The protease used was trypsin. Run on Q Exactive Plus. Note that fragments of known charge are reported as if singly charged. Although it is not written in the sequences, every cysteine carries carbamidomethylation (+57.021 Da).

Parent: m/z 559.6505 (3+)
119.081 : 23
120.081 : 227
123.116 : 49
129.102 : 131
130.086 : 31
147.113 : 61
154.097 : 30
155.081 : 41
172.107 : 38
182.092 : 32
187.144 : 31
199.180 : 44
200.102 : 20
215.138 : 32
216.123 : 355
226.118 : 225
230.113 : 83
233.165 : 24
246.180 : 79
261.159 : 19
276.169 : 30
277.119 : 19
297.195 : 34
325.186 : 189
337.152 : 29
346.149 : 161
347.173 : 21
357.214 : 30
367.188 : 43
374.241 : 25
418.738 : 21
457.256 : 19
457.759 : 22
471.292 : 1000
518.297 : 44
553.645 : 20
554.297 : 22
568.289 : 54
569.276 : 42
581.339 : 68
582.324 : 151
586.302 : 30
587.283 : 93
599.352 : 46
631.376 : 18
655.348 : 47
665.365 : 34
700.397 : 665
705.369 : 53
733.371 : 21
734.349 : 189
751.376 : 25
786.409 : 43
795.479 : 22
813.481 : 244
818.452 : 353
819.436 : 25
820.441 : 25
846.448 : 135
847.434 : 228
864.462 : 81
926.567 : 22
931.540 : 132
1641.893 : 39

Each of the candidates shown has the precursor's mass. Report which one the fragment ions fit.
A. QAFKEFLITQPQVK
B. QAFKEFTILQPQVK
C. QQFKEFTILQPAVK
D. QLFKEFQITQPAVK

A, i.e. QAFKEFLITQPQVK. b and y ions matched: 12 for A, 9 for B, 2 for C and 2 for D.

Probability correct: 99%
Explained peaks: y4 471.292; y6 700.397; y7 813.481; b7-NH3 847.434; imm. F 120.081; int QP 226.118; int PQV 325.186; b6-NH3 734.349; y5-NH3 582.324; b7-H2O 846.448; y1-H2O 129.102; b5-NH3 587.283; int TQ 230.113; b7 864.462; y2 246.180; y1 147.113; y5 599.352; int KEFL 518.297; b6-H2O^2+ 367.188; a2 172.107; b2-H2O 182.092; int IT 215.138; int IT-CO 187.144; y1-NH3 130.086; int FK 276.169; y3-NH3 357.214; b5-H2O 586.302; y3 374.241; b6 751.376; int FL-CO 233.165; y8 926.567; y7-H2O 795.479; b3 347.173; b6-H2O 733.371; b2 200.102; precursor-H2O^3+ 553.645; b4-H2O 457.256; int EF 277.119; int FL 261.159